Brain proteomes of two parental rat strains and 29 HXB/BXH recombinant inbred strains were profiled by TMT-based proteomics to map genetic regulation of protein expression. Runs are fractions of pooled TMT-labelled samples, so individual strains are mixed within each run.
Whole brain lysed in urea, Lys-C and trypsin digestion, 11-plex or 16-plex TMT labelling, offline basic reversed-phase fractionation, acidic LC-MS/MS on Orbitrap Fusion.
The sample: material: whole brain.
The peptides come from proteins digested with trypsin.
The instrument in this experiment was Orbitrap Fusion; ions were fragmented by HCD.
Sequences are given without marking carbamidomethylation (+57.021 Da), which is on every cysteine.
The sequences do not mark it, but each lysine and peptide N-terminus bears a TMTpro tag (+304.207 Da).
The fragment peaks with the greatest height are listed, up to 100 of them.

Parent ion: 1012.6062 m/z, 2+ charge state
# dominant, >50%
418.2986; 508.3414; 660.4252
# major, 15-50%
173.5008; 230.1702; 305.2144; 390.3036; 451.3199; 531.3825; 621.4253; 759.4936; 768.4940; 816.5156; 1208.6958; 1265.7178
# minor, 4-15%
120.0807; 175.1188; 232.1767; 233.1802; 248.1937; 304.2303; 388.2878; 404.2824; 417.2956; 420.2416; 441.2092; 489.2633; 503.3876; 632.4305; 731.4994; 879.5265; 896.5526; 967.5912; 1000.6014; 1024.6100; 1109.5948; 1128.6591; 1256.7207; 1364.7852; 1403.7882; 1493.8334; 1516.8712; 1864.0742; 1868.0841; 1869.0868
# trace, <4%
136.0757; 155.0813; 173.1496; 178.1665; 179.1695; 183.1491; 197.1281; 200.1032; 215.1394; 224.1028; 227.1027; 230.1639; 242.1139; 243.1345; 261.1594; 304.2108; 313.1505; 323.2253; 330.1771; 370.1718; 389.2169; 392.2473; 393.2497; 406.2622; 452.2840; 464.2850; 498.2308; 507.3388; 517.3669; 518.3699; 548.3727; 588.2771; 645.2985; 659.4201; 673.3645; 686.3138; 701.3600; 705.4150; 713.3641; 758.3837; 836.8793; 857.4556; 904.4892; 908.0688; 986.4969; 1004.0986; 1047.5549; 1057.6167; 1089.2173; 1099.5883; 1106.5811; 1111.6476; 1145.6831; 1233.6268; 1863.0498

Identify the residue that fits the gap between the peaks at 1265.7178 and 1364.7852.
The spacing comes out at 99.0674. That corresponds to valine (V), residue mass 99.0684.

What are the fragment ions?
120.0807 [immonium F], 155.0813 [internal-GP], 200.1032 [internal-AQ], 215.1394 [internal-IE-CO], 224.1028 [internal-GPS-H2O], 242.1139 [internal-GPS], 243.1345 [internal-IE], 261.1594 [internal-FL], 305.2144 [intact tag], 313.1505 [internal-PSGA], 389.2169 [internal-QFL], 390.3036 [a1], 418.2986 [b1], 441.2092 [internal-PSGAQ], 451.3199 [y1], 503.3876 [a2], 508.3414 [y2], 531.3825 [b2], 588.2771 [internal-PSGAQF], 621.4253 [y3], 632.4305 [a3], 660.4252 [b3], 731.4994 [a4], 759.4936 [b4], 768.4940 [y4], 816.5156 [b5], 879.5265 [y5-NH3], 896.5526 [y5], 967.5912 [y6], 1000.6014 [b7], 1004.0986 [precursor-NH3 2+], 1024.6100 [y7], 1057.6167 [b8], 1111.6476 [y8], 1128.6591 [b9], 1208.6958 [y9], 1256.7207 [b10], 1265.7178 [y10], 1364.7852 [y11], 1403.7882 [b11], 1493.8334 [y12], 1516.8712 [b12]

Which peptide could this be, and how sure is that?
LIEVGPSGAQFLGK - 99%